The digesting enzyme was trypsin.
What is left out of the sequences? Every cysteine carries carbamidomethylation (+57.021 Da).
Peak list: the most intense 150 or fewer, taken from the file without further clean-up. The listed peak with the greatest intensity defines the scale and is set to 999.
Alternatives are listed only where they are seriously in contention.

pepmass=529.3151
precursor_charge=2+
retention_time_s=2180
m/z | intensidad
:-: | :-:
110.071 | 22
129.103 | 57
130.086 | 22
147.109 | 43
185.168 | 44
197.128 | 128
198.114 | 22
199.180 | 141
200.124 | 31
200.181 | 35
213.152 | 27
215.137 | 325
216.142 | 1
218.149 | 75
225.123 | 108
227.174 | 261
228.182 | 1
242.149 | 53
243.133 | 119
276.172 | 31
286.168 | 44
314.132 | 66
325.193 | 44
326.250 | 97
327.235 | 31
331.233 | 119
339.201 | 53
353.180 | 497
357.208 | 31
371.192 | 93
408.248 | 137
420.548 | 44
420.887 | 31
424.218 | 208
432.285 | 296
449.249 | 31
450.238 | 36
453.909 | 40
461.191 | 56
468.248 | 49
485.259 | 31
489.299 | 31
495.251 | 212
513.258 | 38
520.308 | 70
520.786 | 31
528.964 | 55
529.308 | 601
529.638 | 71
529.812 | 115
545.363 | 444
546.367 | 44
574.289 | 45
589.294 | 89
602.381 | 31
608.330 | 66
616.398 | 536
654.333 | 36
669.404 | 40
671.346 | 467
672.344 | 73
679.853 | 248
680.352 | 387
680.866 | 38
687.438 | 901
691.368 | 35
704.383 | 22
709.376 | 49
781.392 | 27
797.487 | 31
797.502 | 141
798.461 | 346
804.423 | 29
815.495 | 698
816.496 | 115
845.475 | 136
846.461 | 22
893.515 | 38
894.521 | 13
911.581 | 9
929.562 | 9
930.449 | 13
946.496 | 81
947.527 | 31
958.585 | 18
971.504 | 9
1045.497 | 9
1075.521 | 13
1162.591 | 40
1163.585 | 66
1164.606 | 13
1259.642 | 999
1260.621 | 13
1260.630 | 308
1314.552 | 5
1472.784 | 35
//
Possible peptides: {"EIQAALTLAK": "99%"}
Modified residues: none
Precursor error: -2.1 ppm
Intensity explained: 49%
Bonds covered: 7 of 9
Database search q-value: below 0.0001
Precursor neutral mass: 1056.616 Da
Peak annotations: y1-H2O (129.103) | y1-NH3 (130.086) | a2 (215.137) | a2 M+1 (216.142) | y2 (218.149) | b2-H2O (225.123) | int. IQ (242.149) | b2 (243.133) | y3 (331.233) | b3-H2O (353.180) | b3 (371.192) | y8(2+) (408.248) | b4-H2O (424.218) | y4 (432.285) | b5-H2O (495.251) | b5 (513.258) | precursor-H2O(2+) (520.308) | y5 (545.363) | y5 M+1 (546.367) | b6-H2O (608.330) | y6 (616.398) | y7 (687.438) | b7-H2O (709.376) | y8-H2O (797.487) | y8-NH3 (798.461) | y8 (815.495) | y8 M+1 (816.496) | b9-H2O (893.515) | b9-H2O M+1 (894.521)